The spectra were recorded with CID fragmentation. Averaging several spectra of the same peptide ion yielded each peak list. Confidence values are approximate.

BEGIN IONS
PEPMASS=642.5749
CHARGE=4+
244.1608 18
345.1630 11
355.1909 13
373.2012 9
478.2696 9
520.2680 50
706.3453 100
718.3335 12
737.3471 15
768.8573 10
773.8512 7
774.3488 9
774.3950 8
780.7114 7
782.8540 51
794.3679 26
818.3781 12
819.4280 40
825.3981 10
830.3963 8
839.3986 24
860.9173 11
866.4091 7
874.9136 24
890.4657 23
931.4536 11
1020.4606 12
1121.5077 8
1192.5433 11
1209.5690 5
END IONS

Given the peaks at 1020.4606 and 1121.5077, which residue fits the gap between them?
Observed difference: 101.0471. Matching residue: threonine (T). Residue mass: 101.0477.

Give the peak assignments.
m/z 244.16: y2
m/z 373.20: y3
m/z 520.27: y4
m/z 706.35: y5
m/z 819.43: y6
m/z 890.47: y7
m/z 774.40: y13++
m/z 780.71: y21+++
m/z 478.27: b4
m/z 737.35: b7
m/z 794.37: b8
m/z 1020.46: b10
m/z 1121.51: b11
m/z 1192.54: b12
m/z 718.33: b14++
m/z 782.85: b15++
m/z 839.40: b16++
m/z 874.91: b17++
m/z 931.45: b18++
m/z 355.19: y3-H2O
m/z 345.16: y5-NH3++
m/z 773.85: b15-H2O++
m/z 830.40: b16-H2O++
m/z 774.35: b15-H2O++ isotope

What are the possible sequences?
NIIHGSDGPETAKDEIALWFEPK, probability 0.99

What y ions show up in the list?
y2, y3, y4, y5, y6, y7, y13 and y21.

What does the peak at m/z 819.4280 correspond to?
At m/z 819.4280 the ion is y6, which denotes the last 6 residues (LWFEPK), charge 1+.

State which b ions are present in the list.
b4, b7, b8, b10, b11, b12, b14, b15, b16, b17 and b18.

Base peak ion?
The ion y5 gives the peak at m/z 706.3453; it corresponds to the last 5 residues (WFEPK), charge 1+.